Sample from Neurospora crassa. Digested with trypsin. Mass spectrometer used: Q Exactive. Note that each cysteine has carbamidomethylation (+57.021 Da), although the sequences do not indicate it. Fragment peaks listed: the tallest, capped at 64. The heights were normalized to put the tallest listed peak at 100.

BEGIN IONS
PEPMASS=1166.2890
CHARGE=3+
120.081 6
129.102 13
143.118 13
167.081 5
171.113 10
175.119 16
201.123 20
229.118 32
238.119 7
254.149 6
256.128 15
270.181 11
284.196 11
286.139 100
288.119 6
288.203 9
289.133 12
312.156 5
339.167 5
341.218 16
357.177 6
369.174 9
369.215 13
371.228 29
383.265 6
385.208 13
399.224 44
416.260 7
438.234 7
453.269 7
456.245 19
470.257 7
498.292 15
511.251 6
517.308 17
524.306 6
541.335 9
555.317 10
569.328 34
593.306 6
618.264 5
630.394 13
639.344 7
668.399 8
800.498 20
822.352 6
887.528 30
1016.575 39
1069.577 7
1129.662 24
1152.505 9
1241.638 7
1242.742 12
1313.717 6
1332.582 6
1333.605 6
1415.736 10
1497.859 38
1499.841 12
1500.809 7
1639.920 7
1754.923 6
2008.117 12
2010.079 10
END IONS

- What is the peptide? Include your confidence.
  DLGIVAVGFSGGQCKPGVDAAPSALIESGLLTQLR
Confidence: 99%

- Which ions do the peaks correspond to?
  286.139: b3
399.224: b4
1016.575: y9
1497.859: y14
569.328: b6
229.118: b2
887.528: y8
371.228: a4
1129.662: y10
201.123: a2
800.498: y7
517.308: y4
175.119: y1
341.218: GIVA internal
498.292: b5
256.128: APS internal
369.215: PSAL internal
630.394: y5
143.118: LG-28 internal
289.133: CK internal
1242.742: y11
2008.117: y20
284.196: LGI internal
270.181: GIV internal
171.113: LG internal
288.203: y2
541.335: a6
369.174: PGVD internal
668.399: b7
238.119: APS-18 internal
1639.920: y16
416.260: y3
357.177: VDAA internal
254.149: PGV internal
120.081: Imm-F
383.265: LGIV internal
511.251: PGVDAA internal

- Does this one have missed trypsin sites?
  No missed sites.